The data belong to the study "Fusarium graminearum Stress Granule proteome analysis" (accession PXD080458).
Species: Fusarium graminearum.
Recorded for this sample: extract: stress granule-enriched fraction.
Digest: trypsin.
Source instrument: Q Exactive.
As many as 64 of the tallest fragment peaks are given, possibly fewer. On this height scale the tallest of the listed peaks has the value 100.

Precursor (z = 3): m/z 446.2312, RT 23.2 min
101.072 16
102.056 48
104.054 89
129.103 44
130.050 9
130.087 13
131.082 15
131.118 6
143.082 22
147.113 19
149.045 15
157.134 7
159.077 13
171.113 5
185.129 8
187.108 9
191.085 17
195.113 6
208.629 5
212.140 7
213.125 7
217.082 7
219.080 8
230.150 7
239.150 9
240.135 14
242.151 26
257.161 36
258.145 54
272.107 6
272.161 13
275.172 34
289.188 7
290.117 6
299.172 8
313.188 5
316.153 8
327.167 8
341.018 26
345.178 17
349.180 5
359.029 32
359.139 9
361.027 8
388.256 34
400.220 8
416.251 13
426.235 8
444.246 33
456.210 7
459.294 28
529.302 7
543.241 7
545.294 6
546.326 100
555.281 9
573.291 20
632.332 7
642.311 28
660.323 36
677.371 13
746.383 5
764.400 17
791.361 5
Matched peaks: {"imm(Q)": 101.07, "imm(E)": 102.06, "imm(M)": 104.05, "y1-18": 129.10, "y1-17": 130.09, "int SA-28": 131.08, "y1": 147.11, "int AI-28": 157.13, "int SA": 159.08, "int AI": 185.13, "int SM-28": 191.09, "b2-18": 212.14, "b2-17": 213.13, "int TD": 217.08, "int SM": 219.08, "b2": 230.15, "int IQ": 242.15, "y2-18": 257.16, "y2-17": 258.15, "int MSA-18": 272.11, "int SAI": 272.16, "y2": 275.17, "int MSA": 290.12, "int AIQ": 313.19, "int TDV": 316.15, "b3-18": 327.17, "b3": 345.18, "y3": 388.26, "int SAIQ": 400.22, "a4": 416.25, "b4-18": 426.24, "b4": 444.25, "y4": 459.29, "y5-17": 529.30, "a5": 545.29, "y5": 546.33, "b5-18": 555.28, "b5": 573.29, "b6-18": 642.31, "b6": 660.32, "y6": 677.37, "y7-18": 746.38, "y7": 764.40, "b7": 791.36}
Sequence: KTDVESMSAIQK
How sure: very strong, 99%
Molecular formula: C55H97N15O21S
Calculated mass: 1335.6704 Da
Precursor mass error: +1.0 ppm
Backbone bonds with an ion: 10 of 11
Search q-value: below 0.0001